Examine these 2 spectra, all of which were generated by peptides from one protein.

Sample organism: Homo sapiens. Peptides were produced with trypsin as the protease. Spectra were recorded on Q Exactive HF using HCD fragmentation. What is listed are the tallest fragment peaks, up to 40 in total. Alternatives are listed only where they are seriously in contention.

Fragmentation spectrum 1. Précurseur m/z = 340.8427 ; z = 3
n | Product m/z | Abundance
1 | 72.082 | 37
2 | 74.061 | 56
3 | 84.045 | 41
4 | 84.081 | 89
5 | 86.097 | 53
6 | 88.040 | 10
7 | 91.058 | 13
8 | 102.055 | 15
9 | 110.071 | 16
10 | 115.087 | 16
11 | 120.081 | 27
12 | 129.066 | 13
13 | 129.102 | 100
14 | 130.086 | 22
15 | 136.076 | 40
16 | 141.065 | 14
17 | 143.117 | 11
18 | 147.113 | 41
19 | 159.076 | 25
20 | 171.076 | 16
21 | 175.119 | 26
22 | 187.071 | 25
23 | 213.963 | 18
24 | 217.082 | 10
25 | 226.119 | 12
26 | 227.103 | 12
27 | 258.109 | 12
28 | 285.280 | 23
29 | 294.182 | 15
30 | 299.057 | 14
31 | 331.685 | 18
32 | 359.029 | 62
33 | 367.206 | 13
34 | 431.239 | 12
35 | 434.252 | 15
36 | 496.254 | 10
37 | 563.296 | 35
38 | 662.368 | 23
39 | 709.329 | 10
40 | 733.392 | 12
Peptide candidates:
#1 TDAAVEMKR (prob. 99%)
Explained peaks:
ion	m/z
Imm-K-NH3	84.081
a1	74.061
Imm-E-H2O	84.045
Imm-V	72.082
y4	563.296
y1	175.119
y5	662.368
y5++	331.685
y3	434.252
Imm-E	102.055
y6++	367.206
y6	733.392
internal DAA	258.109
Imm-D	88.040
b2	217.082

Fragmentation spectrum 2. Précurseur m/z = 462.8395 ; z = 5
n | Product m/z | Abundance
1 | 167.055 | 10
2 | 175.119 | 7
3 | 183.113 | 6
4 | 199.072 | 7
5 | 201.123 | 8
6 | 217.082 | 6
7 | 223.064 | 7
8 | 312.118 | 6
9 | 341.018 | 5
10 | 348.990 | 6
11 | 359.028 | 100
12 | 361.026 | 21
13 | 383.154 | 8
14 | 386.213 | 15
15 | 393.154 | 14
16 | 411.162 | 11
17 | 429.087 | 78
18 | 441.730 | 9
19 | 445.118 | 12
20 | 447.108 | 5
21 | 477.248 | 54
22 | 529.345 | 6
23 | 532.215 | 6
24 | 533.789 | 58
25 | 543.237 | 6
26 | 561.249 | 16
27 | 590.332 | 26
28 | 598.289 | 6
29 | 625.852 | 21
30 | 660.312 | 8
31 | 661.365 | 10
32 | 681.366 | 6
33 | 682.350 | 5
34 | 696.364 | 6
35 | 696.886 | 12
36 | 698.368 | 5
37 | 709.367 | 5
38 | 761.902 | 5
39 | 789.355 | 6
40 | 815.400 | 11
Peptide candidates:
#1 KSESEVEEAAAIIAQRPDNPR (prob. 99%)
Explained peaks:
ion	m/z
y9++	533.789
y8++	477.248
y10++	590.332
y11++	625.852
b5	561.249
y3	386.213
y13++	696.886
y12++	661.365
y7++	441.730
b6	660.312
internal SE-H2O	199.072
y1	175.119
y5	598.289
internal SE	217.082
b5-H2O	543.237
b7	789.355

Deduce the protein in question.
Drebrin (DBN1, Q16643).

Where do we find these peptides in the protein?
TDAAVEMKR (166-174), KSESEVEEAAAIIAQRPDNPR (271-291).

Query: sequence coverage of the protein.
That is 30 of 649 residues, so 5%.